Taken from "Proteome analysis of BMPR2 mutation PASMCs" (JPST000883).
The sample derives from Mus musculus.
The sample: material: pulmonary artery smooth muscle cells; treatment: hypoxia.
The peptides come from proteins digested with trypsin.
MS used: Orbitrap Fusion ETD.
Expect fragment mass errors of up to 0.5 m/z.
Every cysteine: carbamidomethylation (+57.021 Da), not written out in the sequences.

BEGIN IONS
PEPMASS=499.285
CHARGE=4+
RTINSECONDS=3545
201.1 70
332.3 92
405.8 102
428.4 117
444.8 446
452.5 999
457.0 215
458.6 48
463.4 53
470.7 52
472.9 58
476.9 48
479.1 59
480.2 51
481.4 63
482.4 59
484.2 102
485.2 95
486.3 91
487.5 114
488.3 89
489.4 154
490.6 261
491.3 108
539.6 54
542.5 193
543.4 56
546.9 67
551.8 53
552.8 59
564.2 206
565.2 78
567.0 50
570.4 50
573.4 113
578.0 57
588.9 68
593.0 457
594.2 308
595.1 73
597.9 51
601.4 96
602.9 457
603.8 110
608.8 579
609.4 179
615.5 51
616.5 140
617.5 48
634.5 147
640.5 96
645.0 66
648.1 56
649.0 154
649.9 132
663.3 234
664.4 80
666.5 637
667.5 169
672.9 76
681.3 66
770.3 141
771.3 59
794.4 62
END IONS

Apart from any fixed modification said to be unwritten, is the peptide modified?
No, none.

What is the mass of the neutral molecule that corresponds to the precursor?
The value is 1993.111 Da, the product of (m/z − 1.00728) and 4.

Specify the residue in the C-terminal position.
It is arginine (R).

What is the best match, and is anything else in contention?
VAPAPAGVFTDIPISNIRR (0.99)

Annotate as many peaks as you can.
y11++ (666.5), y17+++ (608.8), y10++ (593.0), y11+++ (444.8), b8 (663.3), b7 (564.2), y9++ (542.5), y7++ (428.4), b9++ (405.8), b8 iso1 (664.4), b7 iso1 (565.2)

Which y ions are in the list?
y7, y9, y10, y11 and y17.

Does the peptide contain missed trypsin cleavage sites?
It contains 1, located after R18.

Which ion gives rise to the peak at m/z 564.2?
Ion: b7. m/z: 564.2. Corresponds to the first 7 residues (VAPAPAG), charge 1+.